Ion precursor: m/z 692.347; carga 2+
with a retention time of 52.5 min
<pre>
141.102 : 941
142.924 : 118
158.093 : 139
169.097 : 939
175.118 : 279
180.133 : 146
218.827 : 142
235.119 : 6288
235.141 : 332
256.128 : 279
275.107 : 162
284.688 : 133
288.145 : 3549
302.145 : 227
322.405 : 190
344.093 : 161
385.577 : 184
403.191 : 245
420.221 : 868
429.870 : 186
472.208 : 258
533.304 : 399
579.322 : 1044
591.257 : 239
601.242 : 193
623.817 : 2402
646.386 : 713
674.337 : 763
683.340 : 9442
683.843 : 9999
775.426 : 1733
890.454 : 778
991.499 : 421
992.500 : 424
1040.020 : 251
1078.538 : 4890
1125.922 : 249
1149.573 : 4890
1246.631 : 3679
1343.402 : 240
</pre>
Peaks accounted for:
175.118  y1 +R
420.221  y4 +TGS
533.304  y5 +I
646.386  y6 +L
775.426  y7 +E
890.454  y8 +D
991.499  y9 +T
1078.538  y10 +S
1149.573  y11 +A
1246.631  y12 +P
623.817  y12^2+
235.119  b2 +HP
158.093  y1-NH3
302.145  y3-NH3
403.191  y4-NH3
288.145  b3-H2O
591.257  b6-H2O
683.340  parent-H2O^2+
683.843  parent-NH3^2+
141.102  internal PA-CO
169.097  internal PA
256.128  internal PAS
601.242  internal PASTDE
992.500  y9 isotope
Top candidate: HPASTDELITGSR (secure)
Formula: C57H94N18O22; Calculated mass: 1382.6790 Da; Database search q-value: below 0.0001; From protein: Lipoprotein (Bd3070, Q6MIS8); Taxon: Bdellovibrio bacteriovorus; Order not fixed by the main ion series: T10-S12

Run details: Experimental condition: organism: Bdellovibrio bacteriovorus; material: cells; extract: whole cell extract; method: Q Exactive, HCD, 120 min gradient. The peptides result from digestion with trypsin. Method used for fragmentation: HCD.